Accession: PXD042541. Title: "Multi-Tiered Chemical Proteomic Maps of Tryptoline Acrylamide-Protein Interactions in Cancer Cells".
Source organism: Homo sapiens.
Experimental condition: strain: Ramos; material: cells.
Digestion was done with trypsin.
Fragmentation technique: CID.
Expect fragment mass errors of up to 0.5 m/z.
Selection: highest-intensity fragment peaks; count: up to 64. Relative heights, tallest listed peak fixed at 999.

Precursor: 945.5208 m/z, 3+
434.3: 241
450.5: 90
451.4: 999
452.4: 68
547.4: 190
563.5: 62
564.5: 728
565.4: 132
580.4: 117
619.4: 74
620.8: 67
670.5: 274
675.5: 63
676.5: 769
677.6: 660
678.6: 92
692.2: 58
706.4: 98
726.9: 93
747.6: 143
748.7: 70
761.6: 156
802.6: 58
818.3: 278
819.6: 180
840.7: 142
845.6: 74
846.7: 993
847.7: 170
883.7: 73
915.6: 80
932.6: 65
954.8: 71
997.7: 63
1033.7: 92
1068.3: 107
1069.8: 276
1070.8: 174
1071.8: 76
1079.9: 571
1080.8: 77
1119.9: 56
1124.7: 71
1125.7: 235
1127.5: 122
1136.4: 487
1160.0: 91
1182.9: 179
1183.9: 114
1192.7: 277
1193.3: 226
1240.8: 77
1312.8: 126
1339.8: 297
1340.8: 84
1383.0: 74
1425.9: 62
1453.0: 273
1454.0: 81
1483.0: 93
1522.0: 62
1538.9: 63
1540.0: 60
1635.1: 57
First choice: (tmtpro)-ELEAVC(triox)QDVLSLLDNYLIK(tmtpro) [85%]
Modifications: a TMTpro tag on the N-terminus, trioxidation on C6 and a TMTpro tag on K19; Theoretical neutral mass: 2833.5280 Da; Mass error: +4.4 ppm; Backbone bonds with an ion: 17 of 18; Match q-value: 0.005; Taxon: Homo sapiens; Precursor neutral mass: 2833.541 Da; Residues whose order the peaks leave open: S11-L12
Fragment ions: 434.3 is b1, 451.4 is y1, 452.4 is y1 isotope, 547.4 is b2, 563.5 is b7++, 564.5 is y2, 565.4 is y2 isotope, 670.5 is b9++, 676.5 is b3, 677.6 is y3, 678.6 is y3 isotope, 692.2 is y9++, 726.9 is b10++, 747.6 is b4, 761.6 is b11-H2O++, 818.3 is b12-H2O++, 840.7 is y4, 846.7 is b5, 847.7 is b5 isotope, 883.7 is b13++, 954.8 is y5, 997.7 is b6, 1069.8 is y6, 1070.8 is y6 isotope, 1079.9 is b16++, 1125.7 is b7, 1136.4 is b17++, 1182.9 is y7, 1183.9 is y7 isotope, 1240.8 is b8, 1339.8 is b9, 1340.8 is b9 isotope, 1383.0 is y9, 1453.0 is b10, 1454.0 is b10 isotope